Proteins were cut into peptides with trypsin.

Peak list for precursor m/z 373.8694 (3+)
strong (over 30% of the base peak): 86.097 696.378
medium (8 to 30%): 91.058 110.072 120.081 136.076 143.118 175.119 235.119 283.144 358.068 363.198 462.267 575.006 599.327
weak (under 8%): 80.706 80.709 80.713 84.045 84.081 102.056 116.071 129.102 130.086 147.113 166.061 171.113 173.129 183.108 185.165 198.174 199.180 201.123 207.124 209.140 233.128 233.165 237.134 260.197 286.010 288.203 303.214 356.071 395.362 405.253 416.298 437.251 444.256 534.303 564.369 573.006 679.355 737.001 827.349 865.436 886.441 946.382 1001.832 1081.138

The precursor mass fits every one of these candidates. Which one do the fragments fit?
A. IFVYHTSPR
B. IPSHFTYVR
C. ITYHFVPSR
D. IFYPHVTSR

IFYPHVTSR, choice D.

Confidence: near certain, 99%
Peak labels: 86.097 is imm(L/I), 110.072 is imm(H), 120.081 is imm(F), 136.076 is imm(Y), 173.129 is internal-VT-CO, 175.119 is y1, 201.123 is internal-VT, 207.124 is internal-PH-CO, 209.140 is internal-HV-CO, 233.165 is a2, 235.119 is internal-PH, 237.134 is internal-HV, 363.198 is y3, 444.256 is y4-H2O, 462.267 is y4, 599.327 is y5, 679.355 is y6-NH3, 696.378 is y6